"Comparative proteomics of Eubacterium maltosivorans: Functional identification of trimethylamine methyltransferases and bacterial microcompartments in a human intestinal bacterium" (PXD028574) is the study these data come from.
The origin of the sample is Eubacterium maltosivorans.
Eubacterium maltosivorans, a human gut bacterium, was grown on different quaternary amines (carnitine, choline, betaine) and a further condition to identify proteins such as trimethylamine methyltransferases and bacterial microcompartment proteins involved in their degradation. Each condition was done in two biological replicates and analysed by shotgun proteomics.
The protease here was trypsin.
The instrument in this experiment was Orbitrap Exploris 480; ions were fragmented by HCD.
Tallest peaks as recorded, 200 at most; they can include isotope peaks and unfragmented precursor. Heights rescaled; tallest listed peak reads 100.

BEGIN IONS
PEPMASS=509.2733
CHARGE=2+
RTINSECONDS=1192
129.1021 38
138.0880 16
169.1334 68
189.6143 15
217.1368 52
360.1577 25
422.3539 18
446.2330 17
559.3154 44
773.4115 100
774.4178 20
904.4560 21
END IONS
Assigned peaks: y4 = 446.2330 | y5 +I = 559.3154 | y7 +DV = 773.4115 | y8 +M = 904.4560 | b3 +LMD = 360.1577 | a2 = 217.1368 | y7 isotope = 774.4178
Best hit: LMDVIAAER (secure)
Modifications: none | Elemental formula: C43H76N12O14S | Matched intensity: 64% | Backbone bonds with an ion: 5 of 8 | Species: Eubacterium maltosivorans | Observed mass: 1016.532 Da